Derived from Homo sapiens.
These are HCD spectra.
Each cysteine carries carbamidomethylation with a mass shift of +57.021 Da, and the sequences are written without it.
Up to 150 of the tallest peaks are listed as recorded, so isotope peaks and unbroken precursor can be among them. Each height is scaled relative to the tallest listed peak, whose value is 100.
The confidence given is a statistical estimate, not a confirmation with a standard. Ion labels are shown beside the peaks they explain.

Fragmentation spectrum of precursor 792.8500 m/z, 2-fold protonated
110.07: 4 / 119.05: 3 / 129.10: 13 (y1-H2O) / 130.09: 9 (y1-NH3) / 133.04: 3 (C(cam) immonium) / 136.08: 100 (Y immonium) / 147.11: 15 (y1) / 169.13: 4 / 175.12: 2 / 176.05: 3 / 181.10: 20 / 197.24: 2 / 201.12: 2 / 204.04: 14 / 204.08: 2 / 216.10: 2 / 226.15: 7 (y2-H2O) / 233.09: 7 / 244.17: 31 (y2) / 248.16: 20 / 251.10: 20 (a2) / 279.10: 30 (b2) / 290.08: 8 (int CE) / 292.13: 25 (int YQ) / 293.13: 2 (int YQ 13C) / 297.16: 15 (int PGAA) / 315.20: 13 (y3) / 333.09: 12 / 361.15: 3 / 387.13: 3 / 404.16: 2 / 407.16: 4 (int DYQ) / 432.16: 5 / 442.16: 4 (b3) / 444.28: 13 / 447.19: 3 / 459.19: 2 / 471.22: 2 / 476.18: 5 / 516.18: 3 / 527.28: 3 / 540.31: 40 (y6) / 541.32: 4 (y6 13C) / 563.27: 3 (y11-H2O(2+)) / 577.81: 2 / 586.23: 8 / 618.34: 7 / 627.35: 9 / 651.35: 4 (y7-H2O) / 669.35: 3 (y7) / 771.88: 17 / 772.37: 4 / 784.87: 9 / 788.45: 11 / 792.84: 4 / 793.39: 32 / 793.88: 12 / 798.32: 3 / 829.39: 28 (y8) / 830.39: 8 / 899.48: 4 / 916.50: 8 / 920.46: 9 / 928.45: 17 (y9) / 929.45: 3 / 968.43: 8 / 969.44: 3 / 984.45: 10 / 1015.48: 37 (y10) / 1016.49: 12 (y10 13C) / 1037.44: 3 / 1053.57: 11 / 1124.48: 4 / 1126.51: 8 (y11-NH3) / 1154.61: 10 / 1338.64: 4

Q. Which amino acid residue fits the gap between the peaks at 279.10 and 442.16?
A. The residue matching the gap of 163.06 is tyrosine (Y), residue mass 163.06.

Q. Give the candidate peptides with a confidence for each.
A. YDYQSVCEPGAAPK (0.90)

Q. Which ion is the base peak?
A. Peak m/z 136.08 -> Y immonium: the immonium ion of tyrosine.

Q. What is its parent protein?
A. Voltage-dependent calcium channel subunit alpha-2/delta-1 (CACNA2D1, P54289), residues 898 to 911.